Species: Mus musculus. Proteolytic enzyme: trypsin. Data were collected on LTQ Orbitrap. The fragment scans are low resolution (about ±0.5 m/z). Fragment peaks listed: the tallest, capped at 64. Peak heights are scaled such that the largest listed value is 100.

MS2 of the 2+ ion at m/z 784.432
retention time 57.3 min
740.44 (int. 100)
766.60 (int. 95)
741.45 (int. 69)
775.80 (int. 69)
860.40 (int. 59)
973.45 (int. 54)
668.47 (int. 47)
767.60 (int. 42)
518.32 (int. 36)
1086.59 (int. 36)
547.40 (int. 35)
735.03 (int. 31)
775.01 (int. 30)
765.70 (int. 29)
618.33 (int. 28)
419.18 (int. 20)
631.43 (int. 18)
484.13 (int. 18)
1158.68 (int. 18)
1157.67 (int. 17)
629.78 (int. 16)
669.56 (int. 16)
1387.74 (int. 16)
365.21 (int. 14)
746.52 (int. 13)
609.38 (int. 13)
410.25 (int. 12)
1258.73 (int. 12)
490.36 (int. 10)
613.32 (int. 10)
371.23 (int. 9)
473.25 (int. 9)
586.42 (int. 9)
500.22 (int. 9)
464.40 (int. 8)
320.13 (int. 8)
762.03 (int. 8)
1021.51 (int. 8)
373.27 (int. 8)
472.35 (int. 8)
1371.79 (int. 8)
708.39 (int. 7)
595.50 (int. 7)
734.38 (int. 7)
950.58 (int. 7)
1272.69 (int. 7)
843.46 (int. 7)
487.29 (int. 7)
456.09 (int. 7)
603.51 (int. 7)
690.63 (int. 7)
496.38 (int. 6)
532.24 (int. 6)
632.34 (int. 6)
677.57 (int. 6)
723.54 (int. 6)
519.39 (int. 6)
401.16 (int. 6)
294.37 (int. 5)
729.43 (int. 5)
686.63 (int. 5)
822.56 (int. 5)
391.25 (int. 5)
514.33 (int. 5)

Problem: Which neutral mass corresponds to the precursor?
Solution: 1566.849 Da. Working: subtract the proton mass 1.00728 from the m/z, then multiply by 2.

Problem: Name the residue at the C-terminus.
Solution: Arginine, R.

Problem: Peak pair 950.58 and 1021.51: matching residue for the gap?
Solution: Taking the difference yields 70.93, in agreement with alanine (A), residue mass 71.04.

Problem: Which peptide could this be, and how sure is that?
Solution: VPLTALLNQAHNDR[+6.0201]
Posterior probability: 99%
Other contenders: nothing close

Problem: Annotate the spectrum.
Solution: y3 (410.25); b5-H2O (464.40); y8²⁺ (487.29); y4 (547.40); b6 (595.50); y5 (618.33); y11²⁺ (629.78); y12-H2O²⁺ (677.57); y12²⁺ (686.63); b7 (708.39); y6-NH3 (729.43); y13²⁺ (735.03); y6 (746.52); prec-H2O²⁺ (775.80); b8 (822.56); y7-NH3 (843.46); y7 (860.40); b9 (950.58); y8 (973.45); b10 (1021.51); y9 (1086.59); y10 (1157.67); b11 (1158.68); y11 (1258.73); b12 (1272.69); y12 (1371.79); b13 (1387.74)

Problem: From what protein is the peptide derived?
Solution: TRIO and F-actin-binding protein (Triobp, Q99KW3), residues 1694 to 1707.